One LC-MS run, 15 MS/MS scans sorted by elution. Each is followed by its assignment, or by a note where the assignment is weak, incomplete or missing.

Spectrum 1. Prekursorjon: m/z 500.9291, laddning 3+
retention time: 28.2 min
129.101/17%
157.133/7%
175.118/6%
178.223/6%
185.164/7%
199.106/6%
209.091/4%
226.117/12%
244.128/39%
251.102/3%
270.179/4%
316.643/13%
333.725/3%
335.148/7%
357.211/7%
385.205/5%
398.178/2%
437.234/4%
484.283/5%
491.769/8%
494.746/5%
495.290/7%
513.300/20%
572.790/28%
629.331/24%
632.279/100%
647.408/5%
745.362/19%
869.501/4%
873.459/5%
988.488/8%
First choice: SGVIGVDKLPAEC[Carbamidomethyl]R - very likely, 90%
Annotation: 175.118 (y1); 226.117 (b3-H2O); 244.128 (b3); 270.179 (int. GVI); 316.643 (y5^2); 335.148 (y2); 357.211 (b4); 385.205 (int. IGVD); 437.234 (y7^2); 494.746 (y8^2); 495.290 (b6-H2O); 513.300 (b6); 572.790 (y10^2); 629.331 (y11^2); 632.279 (y5); 745.362 (y6); 869.501 (b9); 873.459 (y7); 988.488 (y8)

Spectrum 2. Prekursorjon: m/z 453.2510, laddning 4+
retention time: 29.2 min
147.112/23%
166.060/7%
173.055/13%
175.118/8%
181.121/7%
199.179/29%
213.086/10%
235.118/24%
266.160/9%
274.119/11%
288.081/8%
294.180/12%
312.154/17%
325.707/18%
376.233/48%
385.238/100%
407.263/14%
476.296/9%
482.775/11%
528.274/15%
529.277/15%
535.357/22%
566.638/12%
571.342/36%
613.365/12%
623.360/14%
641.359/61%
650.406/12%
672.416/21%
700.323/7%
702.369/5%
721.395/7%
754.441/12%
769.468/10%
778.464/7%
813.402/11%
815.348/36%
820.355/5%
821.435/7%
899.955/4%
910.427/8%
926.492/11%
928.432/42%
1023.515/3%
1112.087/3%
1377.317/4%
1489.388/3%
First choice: LIREELGDDPHKLFK - near certain, 99%
Annotation: 147.112 (y1); 173.055 (int. GD); 199.179 (a2); 213.086 (int. DP); 235.118 (int. PH); 266.160 (int. HK); 288.081 (int. GDD); 294.180 (y2); 385.238 (y6^2); 407.263 (y3); 476.296 (int. PHKL); 528.274 (int. IREE); 535.357 (y4); 613.365 (a5); 623.360 (int. PHKLF); 641.359 (b5); 672.416 (y5); 702.369 (b12^2); 754.441 (b6); 769.468 (y6); 926.492 (b8); 1023.515 (b9-H2O)

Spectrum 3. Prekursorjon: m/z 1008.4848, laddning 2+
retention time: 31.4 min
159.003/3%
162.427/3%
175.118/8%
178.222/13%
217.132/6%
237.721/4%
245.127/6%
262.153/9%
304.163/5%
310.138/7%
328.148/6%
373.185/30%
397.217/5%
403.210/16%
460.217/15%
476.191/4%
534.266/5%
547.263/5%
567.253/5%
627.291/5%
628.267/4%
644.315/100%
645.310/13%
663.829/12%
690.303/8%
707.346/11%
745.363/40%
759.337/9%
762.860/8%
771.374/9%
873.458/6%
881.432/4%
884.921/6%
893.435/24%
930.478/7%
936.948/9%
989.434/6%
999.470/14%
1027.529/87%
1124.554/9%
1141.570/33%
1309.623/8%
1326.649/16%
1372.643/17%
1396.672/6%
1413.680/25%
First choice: [Acetyl]-TSPFQSGQNPGKTPGSPMR - near certain, 99%
Annotation: 175.118 (y1); 217.132 (int. PF-CO); 245.127 (int. PF); 310.138 (b3-H2O); 328.148 (b3); 373.185 (int. PFQ); 397.217 (int. NPGK); 403.210 (y3); 460.217 (int. SPFQ); 547.263 (y5); 627.291 (y6-NH3); 644.315 (y6); 663.829 (y13^2); 690.303 (b6); 707.346 (y14^2); 745.363 (y7); 762.860 (y15-NH3^2); 771.374 (y15^2); 873.458 (y8); 884.921 (y17-NH3^2); 893.435 (y17^2); 930.478 (y9); 936.948 (y18^2); 989.434 (b9); 999.470 (parent-H2O^2); 1027.529 (y10); 1124.554 (y11-NH3); 1141.570 (y11); 1309.623 (y13-NH3); 1326.649 (y13); 1372.643 (b13); 1413.680 (y14)

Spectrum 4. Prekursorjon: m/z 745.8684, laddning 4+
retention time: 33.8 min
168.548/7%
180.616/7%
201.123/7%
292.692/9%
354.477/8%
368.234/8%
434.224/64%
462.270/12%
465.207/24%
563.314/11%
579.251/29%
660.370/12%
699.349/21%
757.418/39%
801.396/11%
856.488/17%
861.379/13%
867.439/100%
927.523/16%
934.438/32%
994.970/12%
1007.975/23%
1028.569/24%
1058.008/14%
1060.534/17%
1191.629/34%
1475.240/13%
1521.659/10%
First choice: [Acetyl]-ADVHNPNAPMLEQHTIGFVPASDRHGK - very likely, 90%
Annotation: 434.224 (y8^2); 465.207 (b4); 579.251 (b5); 699.349 (y6); 801.396 (y22^3); 861.379 (b8); 867.439 (y8); 934.438 (b17^2); 1007.975 (b18^2); 1060.534 (y19^2)
Probable second peptide in the scan: GLKYTAVGPVDITR/2 at m/z 745.42, with 462.270 (b4); 563.314 (b5); 757.418 (y7); 856.488 (y8); 927.523 (y9); 1028.569 (y10); 1191.629 (y11)

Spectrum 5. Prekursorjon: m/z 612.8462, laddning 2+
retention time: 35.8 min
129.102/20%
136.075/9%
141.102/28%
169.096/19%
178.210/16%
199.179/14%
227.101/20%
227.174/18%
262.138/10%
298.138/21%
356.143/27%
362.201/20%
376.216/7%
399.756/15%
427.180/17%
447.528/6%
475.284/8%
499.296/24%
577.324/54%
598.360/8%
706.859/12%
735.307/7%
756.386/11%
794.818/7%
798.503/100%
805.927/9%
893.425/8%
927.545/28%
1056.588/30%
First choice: APEEPLLIGSAK - near certain, 99%
Annotation: 129.102 (y1-H2O); 141.102 (a2); 169.096 (b2); 199.179 (int. LL-CO); 227.101 (int. PE); 227.174 (int. LL); 298.138 (b3); 356.143 (int. PEE); 362.201 (y4); 399.756 (y8^2); 427.180 (b4); 475.284 (y5); 577.324 (y11^2); 798.503 (y8); 927.545 (y9); 1056.588 (y10)

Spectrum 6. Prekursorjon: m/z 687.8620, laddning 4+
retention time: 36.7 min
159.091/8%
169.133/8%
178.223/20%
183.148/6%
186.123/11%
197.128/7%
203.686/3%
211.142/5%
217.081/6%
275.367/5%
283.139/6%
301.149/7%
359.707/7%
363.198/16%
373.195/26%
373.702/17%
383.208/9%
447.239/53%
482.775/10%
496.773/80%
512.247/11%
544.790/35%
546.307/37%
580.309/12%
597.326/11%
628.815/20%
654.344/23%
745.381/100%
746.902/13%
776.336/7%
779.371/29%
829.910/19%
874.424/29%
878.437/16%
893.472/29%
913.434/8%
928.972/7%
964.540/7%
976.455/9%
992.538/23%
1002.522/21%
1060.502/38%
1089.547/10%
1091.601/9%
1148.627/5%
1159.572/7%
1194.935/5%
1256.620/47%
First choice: HGARPAGVFVVTDGKPVWEPAVDSTR - very likely, 90%
Annotation: 159.091 (imm(W)); 169.133 (int. PV-CO); 186.123 (int. GK); 197.128 (int. PV); 217.081 (int. TD); 301.149 (int. DGK); 363.198 (y3); 373.195 (y7^2); 373.702 (b8^2); 383.208 (int. PVW); 447.239 (b9^2); 496.773 (b10^2); 512.247 (int. PVWE); 546.307 (b11^2); 628.815 (y11^2); 654.344 (b13^2); 745.381 (y7); 746.902 (b15^2); 874.424 (y8); 893.472 (b9); 964.540 (a10); 992.538 (b10); 1002.522 (b19^2); 1060.502 (y9); 1091.601 (b11); 1159.572 (y10); 1256.620 (y11)

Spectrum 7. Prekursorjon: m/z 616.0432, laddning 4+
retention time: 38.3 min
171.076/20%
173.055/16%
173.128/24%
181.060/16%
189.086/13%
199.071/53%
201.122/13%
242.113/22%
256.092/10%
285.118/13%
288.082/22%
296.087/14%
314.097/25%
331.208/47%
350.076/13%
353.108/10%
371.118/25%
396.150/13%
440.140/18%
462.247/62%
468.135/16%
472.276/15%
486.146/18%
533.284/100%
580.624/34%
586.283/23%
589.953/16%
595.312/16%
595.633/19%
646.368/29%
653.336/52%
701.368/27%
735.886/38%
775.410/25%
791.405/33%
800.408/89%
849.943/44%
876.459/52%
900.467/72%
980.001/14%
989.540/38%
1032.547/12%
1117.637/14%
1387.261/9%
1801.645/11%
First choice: ESDGDGTTVESEHKLTEIAMGVR - near certain, 99%
Annotation: 173.055 (int. DG); 173.128 (int. TV-CO); 189.086 (a2); 199.071 (b2-H2O); 201.122 (int. TV); 288.082 (int. DGD); 314.097 (b3-H2O); 331.208 (y3); 371.118 (b4-H2O); 462.247 (y4); 472.276 (int. KLTE); 486.146 (b5-H2O); 533.284 (y5); 646.368 (y6); 653.336 (y18^3); 735.886 (y13^2); 775.410 (y7); 791.405 (y14-H2O^2); 800.408 (y14^2); 849.943 (y15^2); 876.459 (y8); 900.467 (y16^2); 989.540 (y9); 1117.637 (y10)

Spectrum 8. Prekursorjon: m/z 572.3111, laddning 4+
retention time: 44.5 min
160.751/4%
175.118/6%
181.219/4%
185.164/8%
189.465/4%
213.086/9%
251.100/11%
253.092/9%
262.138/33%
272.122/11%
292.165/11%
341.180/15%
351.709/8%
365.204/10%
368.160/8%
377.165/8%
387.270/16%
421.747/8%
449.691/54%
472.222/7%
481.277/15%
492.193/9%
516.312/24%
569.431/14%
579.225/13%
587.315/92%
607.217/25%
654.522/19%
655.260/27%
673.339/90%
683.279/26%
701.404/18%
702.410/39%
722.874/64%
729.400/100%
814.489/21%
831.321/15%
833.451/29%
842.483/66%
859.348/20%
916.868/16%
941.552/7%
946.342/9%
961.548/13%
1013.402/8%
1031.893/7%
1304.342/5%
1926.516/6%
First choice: AGYRPALIVGDPDKMSVEVLR - near certain, 99%
Annotation: 175.118 (y1); 213.086 (int. DP); 272.122 (int. VGD); 341.180 (int. PDK); 351.709 (y6^2); 365.204 (b7^2); 387.270 (y3); 421.747 (b8^2); 472.222 (int. PDKM); 481.277 (y8^2); 516.312 (y4); 587.315 (y10^2); 673.339 (y12^2); 701.404 (a7); 702.410 (y6); 722.874 (y13^2); 729.400 (b7); 814.489 (a8); 833.451 (y7); 842.483 (b8); 941.552 (b9); 961.548 (y8)

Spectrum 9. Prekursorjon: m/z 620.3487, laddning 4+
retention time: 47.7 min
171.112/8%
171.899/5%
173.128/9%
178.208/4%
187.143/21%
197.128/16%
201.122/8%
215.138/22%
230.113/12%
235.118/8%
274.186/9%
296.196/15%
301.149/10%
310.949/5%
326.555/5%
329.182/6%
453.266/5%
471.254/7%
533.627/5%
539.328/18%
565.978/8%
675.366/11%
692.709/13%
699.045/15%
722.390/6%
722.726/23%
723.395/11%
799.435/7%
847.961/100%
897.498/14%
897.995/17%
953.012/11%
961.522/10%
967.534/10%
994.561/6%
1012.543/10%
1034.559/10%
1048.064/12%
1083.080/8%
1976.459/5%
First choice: LTVAATQVPHAEILEFIKNGQAK - very likely, 90%
Annotation: 171.112 (int. VA); 187.143 (a2); 197.128 (b2-H2O); 201.122 (y2-NH3); 215.138 (b2); 230.113 (int. TQ); 235.118 (int. PH); 296.196 (b3-H2O); 301.149 (int. ATQ); 329.182 (y3-NH3); 453.266 (y8^2); 692.709 (b19^3); 722.390 (y20^3); 799.435 (y14^2); 847.961 (y15^2); 897.498 (y16^2); 897.995 (y16^2 M+1); 953.012 (y17-NH3^2); 961.522 (y17^2); 1034.559 (y9); 1083.080 (y20^2)

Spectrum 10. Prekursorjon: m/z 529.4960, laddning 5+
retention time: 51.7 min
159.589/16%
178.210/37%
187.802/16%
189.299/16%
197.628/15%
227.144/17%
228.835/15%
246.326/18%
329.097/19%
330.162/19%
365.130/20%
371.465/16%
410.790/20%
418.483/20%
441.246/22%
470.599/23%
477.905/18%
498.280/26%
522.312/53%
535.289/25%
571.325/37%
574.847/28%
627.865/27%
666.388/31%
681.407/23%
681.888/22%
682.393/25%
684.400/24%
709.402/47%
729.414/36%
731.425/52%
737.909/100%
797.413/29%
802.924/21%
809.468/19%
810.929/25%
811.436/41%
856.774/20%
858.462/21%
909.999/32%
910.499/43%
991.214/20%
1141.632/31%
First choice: KLRPGEPPTKESAQTLLENLFFK - toss-up, 60%
Annotation: 441.246 (y3); 681.407 (b6); 797.413 (y6); 810.929 (b15^2); 811.436 (b15^2 M+1); 858.462 (b16-H2O^2); 910.499 (y7)

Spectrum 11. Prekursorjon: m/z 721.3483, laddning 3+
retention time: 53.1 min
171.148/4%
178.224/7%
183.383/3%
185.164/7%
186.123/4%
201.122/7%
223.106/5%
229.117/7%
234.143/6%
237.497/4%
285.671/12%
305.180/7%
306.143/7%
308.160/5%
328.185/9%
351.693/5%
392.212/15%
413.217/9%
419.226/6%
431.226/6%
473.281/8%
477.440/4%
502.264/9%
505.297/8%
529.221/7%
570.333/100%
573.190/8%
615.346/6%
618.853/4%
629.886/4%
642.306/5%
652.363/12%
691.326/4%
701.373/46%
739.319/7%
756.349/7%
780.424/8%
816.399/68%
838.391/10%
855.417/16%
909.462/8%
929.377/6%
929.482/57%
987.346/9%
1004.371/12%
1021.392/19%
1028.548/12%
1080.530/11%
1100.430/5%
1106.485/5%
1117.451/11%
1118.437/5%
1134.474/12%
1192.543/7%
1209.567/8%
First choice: SYGDNAQNGGGLVIDMPALNR - very likely, 90%
Annotation: 201.122 (int. ID-CO); 223.106 (a2); 229.117 (int. ID); 285.671 (y5^2); 328.185 (int. VID); 413.217 (int. MPAL); 473.281 (y4); 570.333 (y5); 701.373 (y6); 816.399 (y7); 929.482 (y8); 1004.371 (b11-NH3); 1021.392 (b11); 1028.548 (y9); 1106.485 (a12); 1117.451 (b12-NH3); 1134.474 (b12)
Probable second peptide in the scan: LGEDNINVVEGNEQFISASK/3 at m/z 721.69, with 234.143 (y2); 305.180 (y3); 392.212 (y4); 505.297 (y5); 529.221 (b5); 642.306 (b6); 652.363 (y6); 756.349 (b7); 780.424 (y7); 855.417 (b8); 909.462 (y8); 1080.530 (y10); 1209.567 (y11)

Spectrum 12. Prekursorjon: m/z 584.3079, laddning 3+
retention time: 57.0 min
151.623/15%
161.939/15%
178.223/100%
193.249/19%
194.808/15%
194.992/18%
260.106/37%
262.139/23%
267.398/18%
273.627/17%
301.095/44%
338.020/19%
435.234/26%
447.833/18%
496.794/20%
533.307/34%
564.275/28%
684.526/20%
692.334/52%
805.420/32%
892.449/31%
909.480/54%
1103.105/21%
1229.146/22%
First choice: GVQGSFLGISLQEPYR - very likely, 90%
Annotation: 435.234 (y3); 564.275 (y4); 692.334 (y5); 805.420 (y6); 892.449 (y7)

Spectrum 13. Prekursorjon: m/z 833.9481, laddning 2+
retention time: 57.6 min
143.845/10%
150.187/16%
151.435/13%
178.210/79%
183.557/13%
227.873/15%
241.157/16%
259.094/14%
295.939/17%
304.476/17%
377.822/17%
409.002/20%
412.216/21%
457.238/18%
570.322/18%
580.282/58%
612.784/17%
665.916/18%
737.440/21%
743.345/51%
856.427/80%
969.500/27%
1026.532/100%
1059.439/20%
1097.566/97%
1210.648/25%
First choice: LTGGQLAGLLYGYGGAR - very likely, 90%
Annotation: 457.238 (b5); 570.322 (b6); 580.282 (y6); 743.345 (y7); 856.427 (y8); 1026.532 (y10); 1097.566 (y11); 1210.648 (y12)

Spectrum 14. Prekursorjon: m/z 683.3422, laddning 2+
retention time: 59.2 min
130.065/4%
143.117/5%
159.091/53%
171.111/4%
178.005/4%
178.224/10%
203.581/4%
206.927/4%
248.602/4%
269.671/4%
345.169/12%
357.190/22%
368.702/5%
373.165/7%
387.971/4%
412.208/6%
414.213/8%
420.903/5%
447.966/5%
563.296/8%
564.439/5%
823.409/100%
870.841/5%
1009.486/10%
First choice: VAWWPYSVAMR - very likely, 90%
Annotation: 143.117 (a2); 159.091 (imm(W)); 171.111 (b2); 345.169 (int. WW-CO); 357.190 (b3); 373.165 (int. WW); 412.208 (y7^2); 563.296 (y5); 823.409 (y7); 1009.486 (y8)

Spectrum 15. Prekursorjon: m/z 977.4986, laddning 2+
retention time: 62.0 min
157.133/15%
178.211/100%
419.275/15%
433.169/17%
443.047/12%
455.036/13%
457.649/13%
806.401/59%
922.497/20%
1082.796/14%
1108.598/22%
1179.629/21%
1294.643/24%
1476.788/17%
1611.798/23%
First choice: ALGTPGYDASVDYVVSALR - very likely, 90%
Annotation: 157.133 (a2); 433.169 (int. PGYD); 806.401 (y15^2); 922.497 (y8); 1108.598 (y10); 1179.629 (y11); 1611.798 (y15)

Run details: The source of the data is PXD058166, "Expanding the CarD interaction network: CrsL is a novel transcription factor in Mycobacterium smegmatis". The sample material stems from Mycolicibacterium smegmatis. Anti-FLAG M2 resin immunoprecipitation from lysates, elution with 3x FLAG peptide, tryptic digestion; nanoLC on Acclaim PepMap100 50 cm column coupled to Orbitrap Fusion Lumos, label-free. Sample conditions: material: cells; genotype: CarD-FLAG; treatment: anhydrotetracycline induction; dose: 1 ng/mL anhydrotetracycline; time: stationary phase (24 h); medium: Middlebrook 7H9 with 0.2% glycerol and 0.05% Tween 80; extract: anti-FLAG immunoprecipitation eluate. Digest: trypsin. Spectra were recorded on Orbitrap Fusion Lumos using HCD fragmentation.